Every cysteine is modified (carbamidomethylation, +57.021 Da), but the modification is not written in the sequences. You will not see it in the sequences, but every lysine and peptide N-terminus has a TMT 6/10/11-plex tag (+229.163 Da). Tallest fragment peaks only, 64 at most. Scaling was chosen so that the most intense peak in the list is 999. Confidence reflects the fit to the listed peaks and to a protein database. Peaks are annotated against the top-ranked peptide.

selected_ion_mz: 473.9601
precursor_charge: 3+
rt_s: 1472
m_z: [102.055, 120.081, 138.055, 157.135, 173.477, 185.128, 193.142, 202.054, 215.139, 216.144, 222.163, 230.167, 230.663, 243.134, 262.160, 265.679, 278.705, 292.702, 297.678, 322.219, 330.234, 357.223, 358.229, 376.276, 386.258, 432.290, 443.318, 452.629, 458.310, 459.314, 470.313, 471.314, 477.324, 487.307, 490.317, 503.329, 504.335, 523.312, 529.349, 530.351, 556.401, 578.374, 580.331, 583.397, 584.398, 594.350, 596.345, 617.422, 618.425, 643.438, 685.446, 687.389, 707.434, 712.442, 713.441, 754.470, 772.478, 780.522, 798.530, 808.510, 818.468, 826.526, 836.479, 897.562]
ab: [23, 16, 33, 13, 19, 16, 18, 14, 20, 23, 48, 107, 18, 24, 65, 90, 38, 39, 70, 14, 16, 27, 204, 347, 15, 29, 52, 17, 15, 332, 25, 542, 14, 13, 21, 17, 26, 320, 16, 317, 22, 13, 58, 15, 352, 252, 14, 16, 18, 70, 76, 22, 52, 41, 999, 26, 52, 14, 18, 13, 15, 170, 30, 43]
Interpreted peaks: y1+ +K 376.28 | y2+ +M[Oxidation] 523.31 | y2++ 262.16 | y3+ +A 594.35 | y3++ 297.68 | y4+ +L 707.43 | y5+ +E 836.48 | b1+ +Q 358.23 | b2+ +I 471.31 | b3+ +I 584.40 | b4+ +E 713.44 | b5+ +L 826.53 | b6+ +A 897.56 | y2-CH4SO+ 459.31 | y3-CH4SO+ 530.35 | y3-CH4SO++ 265.68 | y4-CH4SO+ 643.44 | y5-CH4SO+ 772.48 | y5-H2O+ 818.47 | b5-H2O+ 808.51 | a1+ 330.23 | a2+ 443.32 | a3+ 556.40 | a4+ 685.45 | a5+ 798.53 | p-CH4SO+++ 452.63 | int. LA-CO 157.14 | int. LA 185.13 | int. IE-CO 215.14 | int. IE 243.13 | imm. E 102.06
Likeliest peptide: QIIELAM[Oxidation]K
Confidence: firm
Mods: oxidation on M7
Calculated mass: 1418.8573 Da
Error: +0.8 ppm
Bond coverage: 7 of 7
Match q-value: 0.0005
Protein's organism: Chlamydomonas reinhardtii
Stretches of unproven order: none

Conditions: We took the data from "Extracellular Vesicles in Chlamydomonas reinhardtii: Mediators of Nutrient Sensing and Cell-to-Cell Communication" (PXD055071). Species of origin: Chlamydomonas reinhardtii. Sample details: material: extracellular vesicles from culture medium. enzyme=trypsin. MS2 spectra: HCD, acquired on Orbitrap Fusion.